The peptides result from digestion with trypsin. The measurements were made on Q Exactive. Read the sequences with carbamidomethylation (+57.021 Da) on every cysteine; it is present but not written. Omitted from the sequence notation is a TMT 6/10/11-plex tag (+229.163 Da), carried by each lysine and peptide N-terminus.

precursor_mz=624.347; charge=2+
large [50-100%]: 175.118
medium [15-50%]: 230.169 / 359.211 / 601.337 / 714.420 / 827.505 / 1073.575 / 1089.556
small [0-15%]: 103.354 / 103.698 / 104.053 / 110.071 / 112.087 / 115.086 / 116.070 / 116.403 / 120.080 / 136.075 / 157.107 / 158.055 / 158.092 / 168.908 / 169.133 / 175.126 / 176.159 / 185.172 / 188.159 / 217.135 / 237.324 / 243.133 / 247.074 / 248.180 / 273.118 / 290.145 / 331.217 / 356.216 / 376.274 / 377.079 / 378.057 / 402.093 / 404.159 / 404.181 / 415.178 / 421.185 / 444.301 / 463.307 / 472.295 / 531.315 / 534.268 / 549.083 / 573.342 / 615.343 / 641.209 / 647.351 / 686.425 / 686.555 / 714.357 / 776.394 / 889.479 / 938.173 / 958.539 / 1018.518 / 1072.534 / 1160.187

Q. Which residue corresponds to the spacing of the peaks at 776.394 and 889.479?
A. The step is 113.085; leucine or isoleucine (L/I) has residue mass 113.084 and matches it.

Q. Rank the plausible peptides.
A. EIEIIMDR (0.99)

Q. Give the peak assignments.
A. 175.12 [y1 +R], 290.15 [y2 +D], 421.19 [y3 +M], 534.27 [y4 +I], 647.35 [y5 +I], 776.39 [y6 +E], 889.48 [y7 +I], 359.21 [b1 +E], 472.30 [b2 +I], 601.34 [b3 +E], 714.42 [b4 +I], 827.51 [b5 +I], 958.54 [b6 +M], 1073.58 [b7 +D], 157.11 [y1-H2O], 158.09 [y1-NH3], 273.12 [y2-NH3], 404.16 [y3-NH3], 331.22 [a1], 444.30 [a2], 573.34 [a3], 686.43 [a4], 615.34 [parent-H2O++], 243.13 [int IE], 247.07 [int MD], 356.22 [int IEI], 104.05 [M immonium], 112.09 [R-NH3 immonium], 230.17 [cleaved tag]

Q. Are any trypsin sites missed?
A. Count: 0.

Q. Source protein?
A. EF-hand domain-containing protein (NEMVEDRAFT_v1g216927, A7SSV0), residues 744 to 751.

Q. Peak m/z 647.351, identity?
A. m/z 647.351 is assigned as y5, that is, the last 5 residues (IIMDR), charge 1+.